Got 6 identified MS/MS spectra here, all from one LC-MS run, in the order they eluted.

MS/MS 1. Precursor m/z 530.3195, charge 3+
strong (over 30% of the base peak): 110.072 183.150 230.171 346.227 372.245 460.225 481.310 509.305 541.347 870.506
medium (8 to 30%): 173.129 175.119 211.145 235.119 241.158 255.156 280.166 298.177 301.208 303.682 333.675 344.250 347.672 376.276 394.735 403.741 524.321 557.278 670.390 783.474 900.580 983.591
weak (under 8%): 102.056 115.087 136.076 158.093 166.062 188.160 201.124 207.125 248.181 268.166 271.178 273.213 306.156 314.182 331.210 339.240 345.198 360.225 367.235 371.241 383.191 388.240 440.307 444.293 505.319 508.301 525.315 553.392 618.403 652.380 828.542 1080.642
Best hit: [TMT6plex]-AAHPLSIEPIGVR
Assignment confidence: 99%
Competing matches: none
Ions assigned:
m/z 175.119: y1
m/z 331.210: y3
m/z 444.293: y4
m/z 541.347: y5
m/z 271.178: y5 2+
m/z 670.390: y6
m/z 783.474: y7
m/z 870.506: y8
m/z 983.591: y9
m/z 1080.642: y10
m/z 301.208: b1
m/z 372.245: b2
m/z 509.305: b3
m/z 255.156: b3 2+
m/z 303.682: b4 2+
m/z 360.225: b5 2+
m/z 403.741: b6 2+
m/z 158.093: y1-NH3
m/z 314.182: y3-NH3
m/z 652.380: y6-H2O
m/z 394.735: b6-H2O 2+
m/z 273.213: a1
m/z 344.250: a2
m/z 481.310: a3
m/z 173.129: internal LS-CO
m/z 183.150: internal PL-CO
m/z 201.124: internal LS
m/z 207.125: internal HP-CO
m/z 211.145: internal PL
m/z 235.119: internal HP
m/z 268.166: internal PIG
m/z 280.166: internal PLS-H2O
m/z 298.177: internal PLS
m/z 306.156: internal AHP
m/z 367.235: internal PIGV
m/z 102.056: imm(E)
m/z 110.072: imm(H)
m/z 230.171: whole tag

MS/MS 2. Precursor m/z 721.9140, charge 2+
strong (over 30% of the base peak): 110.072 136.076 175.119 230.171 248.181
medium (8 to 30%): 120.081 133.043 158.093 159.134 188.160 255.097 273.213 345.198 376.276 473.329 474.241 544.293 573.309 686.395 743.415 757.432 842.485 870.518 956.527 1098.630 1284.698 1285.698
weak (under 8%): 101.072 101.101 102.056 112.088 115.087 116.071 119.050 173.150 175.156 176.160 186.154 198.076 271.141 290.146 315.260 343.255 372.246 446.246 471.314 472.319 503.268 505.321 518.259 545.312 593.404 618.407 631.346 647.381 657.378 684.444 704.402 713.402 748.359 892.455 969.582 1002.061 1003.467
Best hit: [TMT6plex]-DEVLGVNIQAR
Assignment confidence: 99%
Competing matches: none
Ions assigned:
m/z 175.119: y1
m/z 757.432: y7
m/z 870.518: y8
m/z 969.582: y9
m/z 1098.630: y10
m/z 345.198: b1
m/z 474.241: b2
m/z 573.309: b3
m/z 686.395: b4
m/z 743.415: b5
m/z 842.485: b6
m/z 956.527: b7
m/z 158.093: y1-NH3
m/z 446.246: a2
m/z 545.312: a3
m/z 713.402: prec-NH3 2+
m/z 271.141: internal GVN
m/z 101.072: imm(Q)
m/z 102.056: imm(E)
m/z 112.088: imm(R-NH3)
m/z 230.171: whole tag

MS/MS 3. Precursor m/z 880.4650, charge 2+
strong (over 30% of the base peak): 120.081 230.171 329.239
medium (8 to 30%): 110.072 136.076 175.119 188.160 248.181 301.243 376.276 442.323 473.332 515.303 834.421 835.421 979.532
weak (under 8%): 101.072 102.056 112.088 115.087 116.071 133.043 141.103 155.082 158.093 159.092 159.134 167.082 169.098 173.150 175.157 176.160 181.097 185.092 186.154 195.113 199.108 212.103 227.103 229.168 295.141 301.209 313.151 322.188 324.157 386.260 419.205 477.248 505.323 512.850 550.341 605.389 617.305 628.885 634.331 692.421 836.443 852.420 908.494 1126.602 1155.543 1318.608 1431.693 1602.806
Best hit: [TMT6plex]-VLYSSEAFPTNFR
Assignment confidence: 99%
Competing matches: none
Ions assigned:
m/z 175.119: y1
m/z 322.188: y2
m/z 634.331: y5
m/z 1155.543: y10
m/z 1318.608: y11
m/z 1431.693: y12
m/z 329.239: b1
m/z 442.323: b2
m/z 605.389: b3
m/z 692.421: b4
m/z 908.494: b6
m/z 979.532: b7
m/z 1126.602: b8
m/z 158.093: y1-NH3
m/z 419.205: y3-NH3
m/z 617.305: y5-NH3
m/z 834.421: y7-H2O
m/z 301.243: a1
m/z 181.097: internal PT-H2O
m/z 199.108: internal PT
m/z 295.141: internal PTN-H2O
m/z 313.151: internal PTN
m/z 102.056: imm(E)
m/z 112.088: imm(R-NH3)
m/z 120.081: imm(F)
m/z 136.076: imm(Y)
m/z 230.171: whole tag
m/z 835.421: y7-H2O isotope

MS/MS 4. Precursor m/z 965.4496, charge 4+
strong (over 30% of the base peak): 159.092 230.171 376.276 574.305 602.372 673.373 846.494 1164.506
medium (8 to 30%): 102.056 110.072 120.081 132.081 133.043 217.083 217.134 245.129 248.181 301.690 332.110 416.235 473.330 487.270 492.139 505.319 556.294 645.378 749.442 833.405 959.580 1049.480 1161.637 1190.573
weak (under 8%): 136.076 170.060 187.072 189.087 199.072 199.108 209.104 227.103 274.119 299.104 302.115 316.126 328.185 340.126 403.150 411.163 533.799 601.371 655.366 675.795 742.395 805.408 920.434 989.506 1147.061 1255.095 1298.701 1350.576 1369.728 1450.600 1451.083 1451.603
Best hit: [TMT6plex]-GEASVC[Carbamidomethyl]SEDWESGEEFTC[Carbamidomethyl]TVAHSDLPFPEK[TMT6plex]
Assignment confidence: 99%
Competing matches: none
Ions assigned:
m/z 376.276: y1
m/z 505.319: y2
m/z 602.372: y3
m/z 301.690: y3 2+
m/z 749.442: y4
m/z 846.494: y5
m/z 959.580: y6
m/z 1161.637: y8
m/z 1298.701: y9
m/z 1369.728: y10
m/z 989.506: y15 2+
m/z 1147.061: y18 2+
m/z 1190.573: y19 2+
m/z 1255.095: y20 2+
m/z 416.235: b2
m/z 487.270: b3
m/z 574.305: b4
m/z 673.373: b5
m/z 833.405: b6
m/z 920.434: b7
m/z 1049.480: b8
m/z 1164.506: b9
m/z 1350.576: b10
m/z 1450.600: b24 2+
m/z 556.294: b4-H2O
m/z 655.366: b5-H2O
m/z 645.378: a5
m/z 805.408: a6
m/z 187.072: internal GE
m/z 189.087: internal SE-CO
m/z 199.072: internal SE-H2O
m/z 199.108: internal PE-CO
m/z 209.104: internal AH
m/z 217.083: internal SE
m/z 217.134: internal PF-CO
m/z 227.103: internal PE
m/z 245.129: internal PF
m/z 274.119: internal DW-CO
m/z 302.115: internal DW
m/z 332.110: internal SED
m/z 340.126: internal HSD
m/z 403.150: internal ESGE
m/z 411.163: internal AHSD
m/z 492.139: internal C[Carbamidomethyl]SED
m/z 102.056: imm(E)
m/z 110.072: imm(H)
m/z 120.081: imm(F)
m/z 133.043: imm(C(cam))
m/z 159.092: imm(W)
m/z 230.171: whole tag

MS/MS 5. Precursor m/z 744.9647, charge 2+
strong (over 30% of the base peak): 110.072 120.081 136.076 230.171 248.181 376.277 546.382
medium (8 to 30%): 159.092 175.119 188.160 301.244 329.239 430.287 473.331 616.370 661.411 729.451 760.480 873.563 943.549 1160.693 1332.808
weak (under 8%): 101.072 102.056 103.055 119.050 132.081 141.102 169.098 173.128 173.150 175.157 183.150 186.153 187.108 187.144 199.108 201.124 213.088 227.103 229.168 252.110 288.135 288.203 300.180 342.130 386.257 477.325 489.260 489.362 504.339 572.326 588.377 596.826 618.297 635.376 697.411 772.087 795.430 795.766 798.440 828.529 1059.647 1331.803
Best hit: [TMT6plex]-VTWLVDGLK[TMT6plex]
Assignment confidence: 99%
Competing matches: none
Ions assigned:
m/z 376.277: y1
m/z 489.362: y2
m/z 546.382: y3
m/z 661.411: y4
m/z 760.480: y5
m/z 873.563: y6
m/z 1059.647: y7
m/z 1160.693: y8
m/z 329.239: b1
m/z 430.287: b2
m/z 616.370: b3
m/z 729.451: b4
m/z 828.529: b5
m/z 943.549: b6
m/z 301.244: a1
m/z 588.377: a3
m/z 159.092: imm(W)
m/z 230.171: whole tag

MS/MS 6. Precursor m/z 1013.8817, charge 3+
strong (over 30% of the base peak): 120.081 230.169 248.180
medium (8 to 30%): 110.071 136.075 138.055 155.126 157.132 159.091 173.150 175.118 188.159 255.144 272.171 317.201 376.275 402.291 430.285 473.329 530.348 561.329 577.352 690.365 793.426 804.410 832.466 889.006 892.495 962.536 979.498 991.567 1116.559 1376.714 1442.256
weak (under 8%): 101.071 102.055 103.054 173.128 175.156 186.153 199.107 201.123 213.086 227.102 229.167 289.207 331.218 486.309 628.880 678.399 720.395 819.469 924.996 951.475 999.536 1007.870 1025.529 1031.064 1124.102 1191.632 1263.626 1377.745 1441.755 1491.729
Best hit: [TMT6plex]-SLFTDVVAEK[TMT6plex]DLFHC[Carbamidomethyl]VSFTLPR
Assignment confidence: 99%
Competing matches: none
Ions assigned:
m/z 175.118: y1
m/z 272.171: y2
m/z 720.395: y6
m/z 819.469: y7
m/z 979.498: y8
m/z 1116.559: y9
m/z 1263.626: y10
m/z 1376.714: y11
m/z 1491.729: y12
m/z 924.996: y13 2+
m/z 1124.102: y17 2+
m/z 317.201: b1
m/z 430.285: b2
m/z 577.352: b3
m/z 678.399: b4
m/z 793.426: b5
m/z 892.495: b6
m/z 991.567: b7
m/z 1191.632: b9
m/z 832.466: b11 2+
m/z 889.006: b12 2+
m/z 962.536: b13 2+
m/z 1031.064: b14 2+
m/z 255.144: y2-NH3
m/z 289.207: a1
m/z 402.291: a2
m/z 1007.870: prec-H2O 3+
m/z 102.055: imm(E)
m/z 110.071: imm(H)
m/z 120.081: imm(F)
m/z 230.169: whole tag

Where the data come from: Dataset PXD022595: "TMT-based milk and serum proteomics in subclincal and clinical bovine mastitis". Species: Bos taurus. Naturally occurring bovine mastitis was studied by quantifying milk and serum proteome changes in healthy cows, cows with subclinical mastitis and cows with clinical mastitis. Samples from individual cows were TMT sixplex labelled together with a pooled internal standard and analysed by shotgun LC-MS/MS; these runs are the serum sets. The sample: material: serum. The digestion used trypsin. Run on Q Exactive.